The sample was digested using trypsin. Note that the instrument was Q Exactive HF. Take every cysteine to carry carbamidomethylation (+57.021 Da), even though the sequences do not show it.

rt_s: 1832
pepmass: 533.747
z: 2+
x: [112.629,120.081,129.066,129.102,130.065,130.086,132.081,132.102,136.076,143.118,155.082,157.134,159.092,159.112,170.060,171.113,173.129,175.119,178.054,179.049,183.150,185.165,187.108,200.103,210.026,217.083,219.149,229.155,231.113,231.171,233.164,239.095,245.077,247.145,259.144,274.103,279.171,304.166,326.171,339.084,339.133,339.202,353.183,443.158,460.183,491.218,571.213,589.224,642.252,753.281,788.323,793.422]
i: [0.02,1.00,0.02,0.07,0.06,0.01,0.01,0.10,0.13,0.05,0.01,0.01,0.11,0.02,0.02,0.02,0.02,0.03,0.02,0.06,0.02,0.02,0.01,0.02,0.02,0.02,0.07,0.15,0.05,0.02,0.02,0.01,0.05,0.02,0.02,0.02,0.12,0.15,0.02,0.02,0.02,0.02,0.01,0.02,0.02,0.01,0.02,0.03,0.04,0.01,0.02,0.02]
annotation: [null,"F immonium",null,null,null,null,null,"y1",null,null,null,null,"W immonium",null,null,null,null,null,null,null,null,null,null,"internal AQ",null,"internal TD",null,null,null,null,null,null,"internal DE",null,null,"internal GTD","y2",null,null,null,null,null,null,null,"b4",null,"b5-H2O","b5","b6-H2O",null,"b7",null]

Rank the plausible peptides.
#1 WGTDEAQFI - 98%

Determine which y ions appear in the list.
y1 and y2.